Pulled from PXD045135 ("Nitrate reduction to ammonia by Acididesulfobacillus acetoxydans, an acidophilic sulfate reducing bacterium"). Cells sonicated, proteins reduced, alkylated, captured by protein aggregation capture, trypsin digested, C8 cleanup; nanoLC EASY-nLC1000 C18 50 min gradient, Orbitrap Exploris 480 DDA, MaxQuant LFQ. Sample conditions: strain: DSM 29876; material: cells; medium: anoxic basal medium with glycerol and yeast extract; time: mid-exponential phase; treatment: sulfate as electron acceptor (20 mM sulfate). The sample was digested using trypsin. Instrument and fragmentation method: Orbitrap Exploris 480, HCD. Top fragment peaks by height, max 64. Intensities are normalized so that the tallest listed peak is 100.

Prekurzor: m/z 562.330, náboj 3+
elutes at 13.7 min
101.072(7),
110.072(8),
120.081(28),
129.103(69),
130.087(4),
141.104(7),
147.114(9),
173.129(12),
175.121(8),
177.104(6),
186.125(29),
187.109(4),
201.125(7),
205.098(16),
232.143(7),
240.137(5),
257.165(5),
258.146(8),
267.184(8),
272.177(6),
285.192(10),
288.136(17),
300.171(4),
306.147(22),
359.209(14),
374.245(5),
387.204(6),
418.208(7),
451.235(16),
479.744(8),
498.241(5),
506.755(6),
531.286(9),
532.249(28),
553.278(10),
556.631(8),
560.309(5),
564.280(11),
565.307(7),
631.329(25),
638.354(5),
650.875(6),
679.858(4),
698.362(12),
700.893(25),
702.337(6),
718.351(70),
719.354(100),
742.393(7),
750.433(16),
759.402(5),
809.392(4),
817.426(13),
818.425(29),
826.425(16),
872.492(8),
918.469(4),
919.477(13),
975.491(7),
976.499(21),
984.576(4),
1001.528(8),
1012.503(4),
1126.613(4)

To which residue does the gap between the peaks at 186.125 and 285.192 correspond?
For a gap of 99.067, the match is valine (V), with residue mass 99.068.

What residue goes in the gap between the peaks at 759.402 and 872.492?
Peak-to-peak difference 113.090; matches leucine or isoleucine (L/I), residue mass 113.084.

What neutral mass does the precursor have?
Subtract 1.00728 from the m/z and multiply the result by 3: 1683.968 Da.

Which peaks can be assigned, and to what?
147.114 is y1 +K, 374.245 is y3 +VQ, 560.309 is y5 +AD, 631.329 is y6 +A, 759.402 is y7 +Q, 872.492 is y8 +L, 1001.528 is y9 +E, 565.307 is y10++ +K, 700.893 is y13++ +TGI, 750.433 is y14++ +V, 186.125 is b2 +GK, 285.192 is b3 +V, 129.103 is y1-H2O, 130.087 is y1-NH3, 258.146 is y2-NH3, 267.184 is b3-H2O, 101.072 is imm. Q

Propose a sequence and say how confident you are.
GKVTGIKELQAADVQK (firm, 99%)
Probably mixed in: FGTVSVNGEGR/2 at m/z 561.78, with 175.121 is y1, 205.098 is b2, 232.143 is y2, 306.147 is b3, 418.208 is y4, 532.249 is y5, 718.351 is y7, 918.469 is y9, 975.491 is y10